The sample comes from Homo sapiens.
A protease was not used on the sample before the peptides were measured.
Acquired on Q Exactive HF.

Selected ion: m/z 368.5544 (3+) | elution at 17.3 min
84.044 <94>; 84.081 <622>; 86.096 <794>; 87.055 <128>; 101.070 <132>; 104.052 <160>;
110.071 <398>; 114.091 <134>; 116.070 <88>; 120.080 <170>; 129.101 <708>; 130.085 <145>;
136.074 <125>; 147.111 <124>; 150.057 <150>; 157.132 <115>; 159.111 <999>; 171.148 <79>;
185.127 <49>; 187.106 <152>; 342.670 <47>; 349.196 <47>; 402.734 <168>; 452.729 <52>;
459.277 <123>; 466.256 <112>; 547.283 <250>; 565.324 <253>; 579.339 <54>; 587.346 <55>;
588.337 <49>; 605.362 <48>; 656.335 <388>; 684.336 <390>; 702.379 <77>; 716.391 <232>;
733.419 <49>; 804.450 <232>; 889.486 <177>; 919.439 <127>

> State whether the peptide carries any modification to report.
No modifications to list.

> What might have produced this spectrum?
SVIAQQKAMK [99%]

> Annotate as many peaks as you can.
84.044: immonium Q-NH3
84.081: immonium K-NH3
86.096: immonium L/I
101.070: immonium Q
104.052: immonium M
129.101: y1-H2O
130.085: y1-NH3
147.111: y1
159.111: a2
187.106: b2
349.196: y3
402.734: y7 2+
459.277: y8 2+
588.337: y5-NH3
605.362: y5
716.391: y6-NH3
733.419: y6
804.450: y7